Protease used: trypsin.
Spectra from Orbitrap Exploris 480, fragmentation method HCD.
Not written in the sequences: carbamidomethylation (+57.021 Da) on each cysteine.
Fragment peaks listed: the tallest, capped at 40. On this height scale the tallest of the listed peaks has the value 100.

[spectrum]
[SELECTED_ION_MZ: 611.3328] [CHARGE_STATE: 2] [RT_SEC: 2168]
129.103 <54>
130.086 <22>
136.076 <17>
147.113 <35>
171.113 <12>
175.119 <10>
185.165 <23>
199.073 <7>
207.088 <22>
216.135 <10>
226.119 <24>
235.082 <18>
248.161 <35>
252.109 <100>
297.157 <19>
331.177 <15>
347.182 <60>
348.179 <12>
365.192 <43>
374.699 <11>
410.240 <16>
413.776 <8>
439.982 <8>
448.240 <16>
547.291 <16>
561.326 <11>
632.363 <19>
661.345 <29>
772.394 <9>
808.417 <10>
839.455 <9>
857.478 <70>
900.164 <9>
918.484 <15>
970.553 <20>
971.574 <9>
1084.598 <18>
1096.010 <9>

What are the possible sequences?
HNLPQALAETK (secure, 99%)

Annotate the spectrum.
y1-H2O = 129.103, y1-NH3 = 130.086, y1 = 147.113, internal-PQ = 226.119, b2-NH3 = 235.082, y2 = 248.161, b2 = 252.109, internal-PQA = 297.157, b6++ = 331.177, b3-H2O = 347.182, b3 = 365.192, internal-LPQA = 410.240, y4 = 448.240, y5 = 561.326, y6 = 632.363, b6 = 661.345, y8-H2O = 839.455, y8 = 857.478, y9 = 970.553, y10 = 1084.598

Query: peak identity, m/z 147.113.
That peak, m/z 147.113, is y1: the last residue (K), charge 1+.

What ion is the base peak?
Ion: b2. m/z: 252.109. Corresponds to the first 2 residues (HN), charge 1+.

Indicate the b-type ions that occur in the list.
b2, b3 and b6.